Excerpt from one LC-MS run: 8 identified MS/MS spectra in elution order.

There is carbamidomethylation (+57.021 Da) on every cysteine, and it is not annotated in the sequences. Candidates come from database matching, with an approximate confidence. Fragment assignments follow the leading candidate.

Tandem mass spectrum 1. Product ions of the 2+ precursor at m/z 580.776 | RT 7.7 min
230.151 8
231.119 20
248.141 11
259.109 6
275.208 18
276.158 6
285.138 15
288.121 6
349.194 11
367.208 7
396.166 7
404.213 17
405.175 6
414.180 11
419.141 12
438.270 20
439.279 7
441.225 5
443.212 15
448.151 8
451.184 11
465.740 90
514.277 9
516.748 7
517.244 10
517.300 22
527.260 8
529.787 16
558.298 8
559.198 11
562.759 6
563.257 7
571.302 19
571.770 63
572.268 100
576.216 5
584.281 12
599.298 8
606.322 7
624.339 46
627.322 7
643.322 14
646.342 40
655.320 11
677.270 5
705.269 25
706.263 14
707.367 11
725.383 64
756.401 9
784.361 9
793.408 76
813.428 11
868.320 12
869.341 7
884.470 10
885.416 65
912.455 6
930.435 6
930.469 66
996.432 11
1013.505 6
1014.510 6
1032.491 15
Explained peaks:
| m/z | ion |
|---|---|
| 275.21 | y2 |
| 438.27 | y3 |
| 624.34 | y5 |
| 725.38 | y6 |
| 885.42 | y7 |
| 443.21 | y7^2 |
| 1032.49 | y8 |
| 516.75 | y8^2 |
| 606.32 | y5-H2O |
| 707.37 | y6-H2O |
| 259.11 | b2-NH3 |
| 419.14 | b3-NH3 |
| 576.22 | b5-H2O |
| 705.27 | b6-H2O |
| 706.26 | b6-NH3 |
| 868.32 | b7-H2O |
| 996.43 | b8-H2O |
| 248.14 | a2 |
| 571.77 | parent-H2O^2 |
| 572.27 | parent-NH3^2 |
| 288.12 | int(TGE) |
| 448.15 | int(CTGE) |
| 451.18 | int(TGEY) |
Possible identities: {"QFCTGEYKK": "99%"}

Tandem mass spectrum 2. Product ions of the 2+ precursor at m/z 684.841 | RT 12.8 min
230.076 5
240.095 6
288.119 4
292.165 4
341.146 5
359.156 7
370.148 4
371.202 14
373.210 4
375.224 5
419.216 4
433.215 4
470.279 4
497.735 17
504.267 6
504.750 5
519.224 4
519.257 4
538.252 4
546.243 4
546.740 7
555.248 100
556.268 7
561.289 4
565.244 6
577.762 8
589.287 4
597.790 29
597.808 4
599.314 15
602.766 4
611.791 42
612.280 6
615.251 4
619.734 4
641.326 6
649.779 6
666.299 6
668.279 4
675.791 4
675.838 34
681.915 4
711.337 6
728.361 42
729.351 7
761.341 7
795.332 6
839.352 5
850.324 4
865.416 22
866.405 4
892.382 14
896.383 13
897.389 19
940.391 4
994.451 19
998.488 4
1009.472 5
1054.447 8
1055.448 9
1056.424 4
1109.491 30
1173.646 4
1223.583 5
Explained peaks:
| m/z | ion |
|---|---|
| 375.22 | y3 |
| 504.27 | y4 |
| 641.33 | y5 |
| 998.49 | y8 |
| 371.20 | b3 |
| 470.28 | b4 |
| 599.31 | b5 |
| 728.36 | b6 |
| 865.42 | b7 |
| 433.22 | b7^2 |
| 994.45 | b8 |
| 497.74 | b8^2 |
| 1109.49 | b9 |
| 555.25 | b9^2 |
| 611.79 | b10^2 |
| 597.79 | y10-H2O^2 |
| 711.34 | b6-NH3 |
| 546.24 | b9-H2O^2 |
| 546.74 | b9-NH3^2 |
| 675.84 | parent-H2O^2 |
Possible identities: {"RVDVEEHEDIK": "99%"}

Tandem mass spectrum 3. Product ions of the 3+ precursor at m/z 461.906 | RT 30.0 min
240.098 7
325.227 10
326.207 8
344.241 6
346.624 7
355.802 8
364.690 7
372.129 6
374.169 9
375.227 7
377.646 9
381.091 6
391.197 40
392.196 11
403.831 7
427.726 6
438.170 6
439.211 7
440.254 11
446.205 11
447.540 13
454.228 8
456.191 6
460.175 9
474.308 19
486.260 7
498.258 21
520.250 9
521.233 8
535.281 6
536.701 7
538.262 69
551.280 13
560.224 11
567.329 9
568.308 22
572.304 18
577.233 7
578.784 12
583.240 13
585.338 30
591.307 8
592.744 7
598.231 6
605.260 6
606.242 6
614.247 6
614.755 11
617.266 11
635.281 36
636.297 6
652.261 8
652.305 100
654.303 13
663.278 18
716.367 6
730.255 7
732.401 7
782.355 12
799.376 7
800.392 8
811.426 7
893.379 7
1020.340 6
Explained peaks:
| m/z | ion |
|---|---|
| 391.20 | y3 |
| 538.26 | y4 |
| 652.31 | y5 |
| 799.38 | y6 |
| 521.23 | y8^2 |
| 585.34 | b5 |
| 732.40 | b6 |
| 374.17 | y3-NH3 |
| 520.25 | y4-H2O |
| 635.28 | y5-NH3 |
| 782.36 | y6-NH3 |
| 325.23 | b3-H2O |
| 326.21 | b3-NH3 |
| 440.25 | b4-NH3 |
| 567.33 | b5-H2O |
| 568.31 | b5-NH3 |
Possible identities: {"KLTNQFNFSER": "99%"}

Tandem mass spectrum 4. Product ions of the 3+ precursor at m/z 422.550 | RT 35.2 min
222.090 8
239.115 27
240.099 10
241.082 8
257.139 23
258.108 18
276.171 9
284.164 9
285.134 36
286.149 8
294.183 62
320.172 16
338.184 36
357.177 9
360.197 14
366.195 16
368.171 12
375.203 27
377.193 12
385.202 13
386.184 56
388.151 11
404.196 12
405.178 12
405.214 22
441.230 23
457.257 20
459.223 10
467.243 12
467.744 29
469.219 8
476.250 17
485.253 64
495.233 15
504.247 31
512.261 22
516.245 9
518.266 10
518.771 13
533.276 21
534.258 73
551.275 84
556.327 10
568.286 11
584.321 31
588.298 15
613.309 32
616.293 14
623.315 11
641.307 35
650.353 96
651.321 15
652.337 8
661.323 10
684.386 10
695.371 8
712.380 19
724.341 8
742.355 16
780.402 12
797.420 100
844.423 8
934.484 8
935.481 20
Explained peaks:
| m/z | ion |
|---|---|
| 294.18 | y2 |
| 551.28 | y4 |
| 650.35 | y5 |
| 797.42 | y6 |
| 934.48 | y7 |
| 467.74 | y7^2 |
| 518.27 | y8^2 |
| 469.22 | b4 |
| 616.29 | b5 |
| 276.17 | y2-H2O |
| 405.21 | y3-H2O |
| 533.28 | y4-H2O |
| 534.26 | y4-NH3 |
| 780.40 | y6-NH3 |
| 459.22 | y7-NH3^2 |
| 441.23 | a4 |
| 588.30 | a5 |
| 320.17 | int(VTH-H2O) |
| 338.18 | int(VTH) |
| 357.18 | int(VQE) |
| 368.17 | int(THF-H2O) |
| 375.20 | int(FVQ) |
| 386.18 | int(THF) |
| 405.18 | int(QEF) |
| 485.25 | int(VTHF) |
| 504.25 | int(FVQE) |
| 512.26 | int(HFVQ) |
| 518.77 | y8^2 iso1 |
Possible identities: {"MVTHFVQEFK": "99%"}

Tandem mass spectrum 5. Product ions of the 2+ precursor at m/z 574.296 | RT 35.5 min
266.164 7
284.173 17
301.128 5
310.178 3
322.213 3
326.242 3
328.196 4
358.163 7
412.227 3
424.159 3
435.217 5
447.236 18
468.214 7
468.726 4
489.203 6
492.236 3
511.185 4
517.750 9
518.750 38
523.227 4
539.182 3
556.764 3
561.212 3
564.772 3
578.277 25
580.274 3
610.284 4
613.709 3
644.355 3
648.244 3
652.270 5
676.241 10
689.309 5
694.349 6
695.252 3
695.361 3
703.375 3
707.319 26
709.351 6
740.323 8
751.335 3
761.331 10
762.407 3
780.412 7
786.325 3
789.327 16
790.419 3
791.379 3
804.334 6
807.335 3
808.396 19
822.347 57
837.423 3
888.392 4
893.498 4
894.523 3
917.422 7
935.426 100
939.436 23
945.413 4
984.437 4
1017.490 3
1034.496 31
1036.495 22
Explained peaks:
| m/z | ion |
|---|---|
| 284.17 | y2 |
| 447.24 | y3 |
| 578.28 | y4 |
| 707.32 | y5 |
| 822.35 | y6 |
| 935.43 | y7 |
| 468.21 | y7^2 |
| 1034.50 | y8 |
| 517.75 | y8^2 |
| 326.24 | b3 |
| 689.31 | y5-H2O |
| 804.33 | y6-H2O |
| 917.42 | y7-H2O |
| 492.24 | b8-H2O^2 |
| 301.13 | int(YH) |
| 358.16 | int(LDE) |
| 489.20 | int(LDEM) |
| 539.18 | int(DEMY) |
| 561.21 | int(EMYH) |
Possible identities: {"IVLDEMYHK": "99%"}

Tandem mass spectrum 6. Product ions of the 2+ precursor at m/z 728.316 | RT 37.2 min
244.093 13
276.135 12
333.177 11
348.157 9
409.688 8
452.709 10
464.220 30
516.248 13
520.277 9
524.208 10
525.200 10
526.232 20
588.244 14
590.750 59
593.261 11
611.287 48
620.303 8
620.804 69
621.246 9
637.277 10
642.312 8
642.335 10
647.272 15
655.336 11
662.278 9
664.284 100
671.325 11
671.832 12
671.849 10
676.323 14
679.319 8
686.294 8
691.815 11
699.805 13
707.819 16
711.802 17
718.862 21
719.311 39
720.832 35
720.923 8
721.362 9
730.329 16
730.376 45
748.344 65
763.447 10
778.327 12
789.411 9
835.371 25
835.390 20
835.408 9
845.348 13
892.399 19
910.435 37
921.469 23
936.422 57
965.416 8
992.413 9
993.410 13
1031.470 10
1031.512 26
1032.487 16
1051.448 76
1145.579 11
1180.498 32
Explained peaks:
| m/z | ion |
|---|---|
| 333.18 | y3 |
| 464.22 | y4 |
| 611.29 | y5 |
| 748.34 | y6 |
| 835.37 | y7 |
| 936.42 | y8 |
| 1051.45 | y9 |
| 526.23 | y9^2 |
| 1180.50 | y10 |
| 664.28 | y11^2 |
| 699.81 | y12^2 |
| 276.14 | b3 |
| 621.25 | b6 |
| 845.35 | b8 |
| 992.41 | b9 |
| 590.75 | b11^2 |
| 730.33 | y6-H2O |
| 593.26 | a6 |
| 719.31 | parent-H2O^2 |
| 348.16 | int(AFE) |
Possible identities: {"GAFEDTSHFMGEK": "99%"}

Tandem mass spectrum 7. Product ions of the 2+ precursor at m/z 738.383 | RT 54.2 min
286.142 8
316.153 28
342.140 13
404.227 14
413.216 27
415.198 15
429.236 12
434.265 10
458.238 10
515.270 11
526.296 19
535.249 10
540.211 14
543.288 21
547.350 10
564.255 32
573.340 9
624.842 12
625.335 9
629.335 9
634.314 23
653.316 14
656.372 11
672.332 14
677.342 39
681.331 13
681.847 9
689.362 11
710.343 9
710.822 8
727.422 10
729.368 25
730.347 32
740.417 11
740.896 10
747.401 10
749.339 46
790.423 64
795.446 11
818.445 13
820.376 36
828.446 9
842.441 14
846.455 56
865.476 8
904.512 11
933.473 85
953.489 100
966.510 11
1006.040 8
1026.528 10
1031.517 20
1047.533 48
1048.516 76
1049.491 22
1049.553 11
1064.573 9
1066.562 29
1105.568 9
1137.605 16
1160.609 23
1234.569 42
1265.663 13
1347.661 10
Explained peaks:
| m/z | ion |
|---|---|
| 535.25 | y5 |
| 634.31 | y6 |
| 749.34 | y7 |
| 820.38 | y8 |
| 933.47 | y9 |
| 1234.57 | y11 |
| 1347.66 | y12 |
| 543.29 | b4 |
| 656.37 | b5 |
| 727.42 | b6 |
| 842.44 | b7 |
| 458.24 | y9-H2O^2 |
| 413.22 | b7-NH3^2 |
| 729.37 | parent-H2O^2 |
| 286.14 | int(ADV) |
| 415.20 | int(IWD) |
Possible identities: {"KIWDLADVTSDGR": "99%"}

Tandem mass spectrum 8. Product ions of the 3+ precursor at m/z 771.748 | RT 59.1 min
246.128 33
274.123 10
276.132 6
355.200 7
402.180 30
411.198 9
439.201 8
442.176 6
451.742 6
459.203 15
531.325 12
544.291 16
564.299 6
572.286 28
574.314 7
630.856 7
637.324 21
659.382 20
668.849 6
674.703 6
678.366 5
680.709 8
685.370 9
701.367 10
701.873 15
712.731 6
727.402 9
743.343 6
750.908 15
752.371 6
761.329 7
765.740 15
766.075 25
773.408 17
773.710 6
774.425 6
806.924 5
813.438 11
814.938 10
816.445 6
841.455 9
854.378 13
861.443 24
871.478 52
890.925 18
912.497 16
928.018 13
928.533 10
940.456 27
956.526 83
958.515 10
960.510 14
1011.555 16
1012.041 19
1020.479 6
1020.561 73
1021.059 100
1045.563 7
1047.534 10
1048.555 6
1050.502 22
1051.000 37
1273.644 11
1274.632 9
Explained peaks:
| m/z | ion |
|---|---|
| 531.33 | y5 |
| 659.38 | y6 |
| 861.44 | y8 |
| 960.51 | y9 |
| 1047.53 | y10 |
| 1273.64 | y12 |
| 637.32 | y12^2 |
| 701.37 | y13^2 |
| 750.91 | y14^2 |
| 814.94 | y15^2 |
| 871.48 | y16^2 |
| 928.02 | y17^2 |
| 956.53 | y18^2 |
| 1020.56 | y19^2 |
| 680.71 | y19^3 |
| 274.12 | b2 |
| 402.18 | b3 |
| 459.20 | b4 |
| 572.29 | b5 |
| 685.37 | b6 |
| 813.44 | b7 |
| 912.50 | b8 |
| 1011.56 | y19-H2O^2 |
| 1012.04 | y19-NH3^2 |
| 442.18 | b4-NH3 |
| 668.85 | b12-NH3^2 |
| 246.13 | a2 |
| 544.29 | a5 |
| 765.74 | parent-H2O^3 |
| 766.08 | parent-NH3^3 |
| 355.20 | int(KPE) |
| 701.87 | y13^2 iso1 |
| 1021.06 | y19^2 iso1 |
Possible identities: {"CIQGILQVKPESVSDQGSLVR": "99%"}

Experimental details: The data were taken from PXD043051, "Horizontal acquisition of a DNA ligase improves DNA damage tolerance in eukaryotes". The sample comes from Adineta vaga. Digestion of the proteins employed trypsin. The experiment used timsTOF Pro as its mass spectrometer.